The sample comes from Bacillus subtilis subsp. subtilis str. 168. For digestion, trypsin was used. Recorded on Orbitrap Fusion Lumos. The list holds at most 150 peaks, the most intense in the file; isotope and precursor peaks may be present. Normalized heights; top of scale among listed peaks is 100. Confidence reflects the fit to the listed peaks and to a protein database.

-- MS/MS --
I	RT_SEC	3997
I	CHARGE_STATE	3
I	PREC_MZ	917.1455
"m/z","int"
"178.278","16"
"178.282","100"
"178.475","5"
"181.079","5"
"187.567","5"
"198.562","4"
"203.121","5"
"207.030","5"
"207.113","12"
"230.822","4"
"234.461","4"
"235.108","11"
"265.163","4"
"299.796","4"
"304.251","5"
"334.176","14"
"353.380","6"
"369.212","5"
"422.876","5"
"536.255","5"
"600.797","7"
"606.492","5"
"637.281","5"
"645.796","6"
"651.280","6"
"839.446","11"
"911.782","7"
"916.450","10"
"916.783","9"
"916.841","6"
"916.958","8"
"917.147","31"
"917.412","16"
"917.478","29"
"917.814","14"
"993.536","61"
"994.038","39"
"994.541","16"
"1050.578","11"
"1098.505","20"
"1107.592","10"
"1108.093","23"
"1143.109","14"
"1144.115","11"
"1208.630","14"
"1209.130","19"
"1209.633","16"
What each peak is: 993.536: y19++ | 994.038: y19++ iso1 | 917.147: precursor+++ | 917.478: precursor+++ iso1 | 1108.093: y21++ iso1 | 1209.130: y23++ iso1 | 1209.633: y23++ iso2 | 994.541: y19++ iso2 | 1208.630: y23++ | 334.176: b3 | 917.814: precursor+++ iso2 | 1143.109: y22++ | 207.113: a2 | 235.108: b2 | 1107.592: y21++ | 651.280: b6 | 536.255: b5
Interpretation: SFVMADLPGLIEGAHQGVGLGHQFLR
Chance of being right: 0.60